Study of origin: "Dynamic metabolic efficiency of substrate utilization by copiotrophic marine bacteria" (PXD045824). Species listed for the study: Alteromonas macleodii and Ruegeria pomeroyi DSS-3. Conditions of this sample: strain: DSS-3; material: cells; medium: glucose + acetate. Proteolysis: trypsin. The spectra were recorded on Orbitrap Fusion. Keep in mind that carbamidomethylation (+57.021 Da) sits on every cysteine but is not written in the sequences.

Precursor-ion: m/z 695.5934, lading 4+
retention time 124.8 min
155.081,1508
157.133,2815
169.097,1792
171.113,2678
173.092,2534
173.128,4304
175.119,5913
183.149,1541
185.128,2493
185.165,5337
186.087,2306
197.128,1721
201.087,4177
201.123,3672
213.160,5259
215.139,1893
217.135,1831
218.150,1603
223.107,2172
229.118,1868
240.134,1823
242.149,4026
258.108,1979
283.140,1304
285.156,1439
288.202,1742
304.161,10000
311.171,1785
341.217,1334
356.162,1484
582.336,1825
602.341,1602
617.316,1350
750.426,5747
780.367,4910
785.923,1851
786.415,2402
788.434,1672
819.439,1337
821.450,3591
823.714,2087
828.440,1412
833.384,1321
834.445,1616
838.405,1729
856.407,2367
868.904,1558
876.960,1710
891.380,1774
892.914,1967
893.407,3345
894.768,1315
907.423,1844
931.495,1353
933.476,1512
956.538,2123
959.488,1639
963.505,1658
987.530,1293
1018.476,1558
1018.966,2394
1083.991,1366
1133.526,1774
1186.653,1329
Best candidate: no confident match